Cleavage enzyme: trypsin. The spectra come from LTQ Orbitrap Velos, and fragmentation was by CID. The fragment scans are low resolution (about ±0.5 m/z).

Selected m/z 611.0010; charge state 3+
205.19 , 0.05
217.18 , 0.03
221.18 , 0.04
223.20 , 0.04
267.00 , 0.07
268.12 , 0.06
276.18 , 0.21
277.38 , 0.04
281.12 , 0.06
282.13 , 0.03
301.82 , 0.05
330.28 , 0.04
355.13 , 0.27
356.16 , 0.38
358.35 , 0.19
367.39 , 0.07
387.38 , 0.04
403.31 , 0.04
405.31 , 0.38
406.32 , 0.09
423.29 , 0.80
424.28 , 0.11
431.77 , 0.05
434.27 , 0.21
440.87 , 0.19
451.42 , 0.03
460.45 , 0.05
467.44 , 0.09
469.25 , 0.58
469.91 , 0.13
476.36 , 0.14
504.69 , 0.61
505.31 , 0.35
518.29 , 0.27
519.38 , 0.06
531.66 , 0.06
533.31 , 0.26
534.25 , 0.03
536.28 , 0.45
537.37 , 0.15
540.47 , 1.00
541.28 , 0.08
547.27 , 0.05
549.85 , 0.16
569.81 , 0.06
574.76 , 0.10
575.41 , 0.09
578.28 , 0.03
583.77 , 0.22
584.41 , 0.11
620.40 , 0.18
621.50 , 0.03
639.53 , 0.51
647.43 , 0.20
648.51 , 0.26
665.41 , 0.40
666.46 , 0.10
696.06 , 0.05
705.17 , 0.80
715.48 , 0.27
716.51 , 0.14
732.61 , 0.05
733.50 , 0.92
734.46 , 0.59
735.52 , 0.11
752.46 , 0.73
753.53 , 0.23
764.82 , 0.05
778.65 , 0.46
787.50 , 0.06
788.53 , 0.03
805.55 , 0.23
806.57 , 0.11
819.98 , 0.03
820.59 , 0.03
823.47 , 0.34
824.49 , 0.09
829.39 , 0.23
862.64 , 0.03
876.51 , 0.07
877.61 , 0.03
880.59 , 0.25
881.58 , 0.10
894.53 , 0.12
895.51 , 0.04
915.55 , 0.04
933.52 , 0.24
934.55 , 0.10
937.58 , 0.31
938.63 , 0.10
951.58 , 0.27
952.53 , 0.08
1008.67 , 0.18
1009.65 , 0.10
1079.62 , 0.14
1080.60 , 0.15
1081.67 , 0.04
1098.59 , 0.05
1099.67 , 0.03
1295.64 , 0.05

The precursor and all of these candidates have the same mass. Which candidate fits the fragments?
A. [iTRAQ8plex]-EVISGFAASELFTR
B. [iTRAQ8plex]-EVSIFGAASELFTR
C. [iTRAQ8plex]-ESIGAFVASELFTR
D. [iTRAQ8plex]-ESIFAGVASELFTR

Pick B, [iTRAQ8plex]-EVSIFGAASELFTR.

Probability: 0.99
Annotated peaks: 276.18: y2, 423.29: y3, 536.28: y4, 665.41: y5, 752.46: y6, 823.47: y7, 894.53: y8, 951.58: y9, 476.36: y9 2+, 1098.59: y10, 549.85: y10 2+, 434.27: b1, 533.31: b2, 620.40: b3, 733.50: b4, 880.59: b5, 937.58: b6, 1008.67: b7, 504.69: b7 2+, 1079.62: b8, 540.47: b8 2+, 583.77: b9 2+, 1295.64: b10, 648.51: b10 2+, 705.17: b11 2+, 778.65: b12 2+, 405.31: y3-H2O, 518.29: y4-H2O, 647.43: y5-H2O, 876.51: y8-H2O, 933.52: y9-H2O, 467.44: y9-H2O 2+, 1080.60: y10-H2O, 715.48: b4-H2O, 862.64: b5-H2O, 639.53: b10-H2O 2+, 696.06: b11-H2O 2+, 819.98: b13-H2O 2+, 424.28: y3 13C, 534.25: b2 13C, 537.37: y4 13C, 621.50: b3 13C, 666.46: y5 13C, 716.51: b4-H2O 13C, 753.53: y6 13C, 824.49: y7 13C, 877.61: y8-H2O 13C, 881.58: b5 13C, 895.51: y8 13C, 934.55: y9-H2O 13C, 938.63: b6 13C, 952.53: y9 13C, 1009.65: b7 13C, 1081.67: y10-H2O 13C, 1099.67: y10 13C